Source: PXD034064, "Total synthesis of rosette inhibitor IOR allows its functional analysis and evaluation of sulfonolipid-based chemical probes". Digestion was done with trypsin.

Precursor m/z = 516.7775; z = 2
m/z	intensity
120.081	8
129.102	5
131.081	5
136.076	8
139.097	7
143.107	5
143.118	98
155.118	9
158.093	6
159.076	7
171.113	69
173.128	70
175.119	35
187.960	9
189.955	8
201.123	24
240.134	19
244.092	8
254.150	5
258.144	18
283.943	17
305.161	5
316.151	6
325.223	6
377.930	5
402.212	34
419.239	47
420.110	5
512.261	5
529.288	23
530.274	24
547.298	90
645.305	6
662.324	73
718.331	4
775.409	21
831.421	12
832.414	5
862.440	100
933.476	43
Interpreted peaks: 862.44 (y7) | 143.12 (a2) | 547.30 (y4) | 662.32 (y5) | 173.13 (int. SI-CO) | 171.11 (b2) | 419.24 (y3) | 933.48 (y8) | 175.12 (y1) | 402.21 (y3-NH3) | 201.12 (int. SI) | 530.27 (y4-NH3) | 529.29 (y4-H2O) | 775.41 (y6) | 240.13 (b3-H2O) | 258.14 (b3) | 244.09 (int. DQ) | 120.08 (immonium F) | 159.08 (int. AS) | 158.09 (y1-NH3) | 316.15 (int. SID) | 305.16 (y2-NH3) | 131.08 (int. AS-CO)
Match: VASIDQPFR (very strong, 99%)
Mods: none | Theoretical neutral mass: 1031.5400 Da | Error: +0.4 ppm | Explained intensity: 87% | Bond coverage: 7 of 8 | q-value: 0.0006 | Source protein: Proteasome activator complex subunit 4 C-terminal domain-containing protein (PTSG_08916, F2UL26) | Species: Salpingoeca rosetta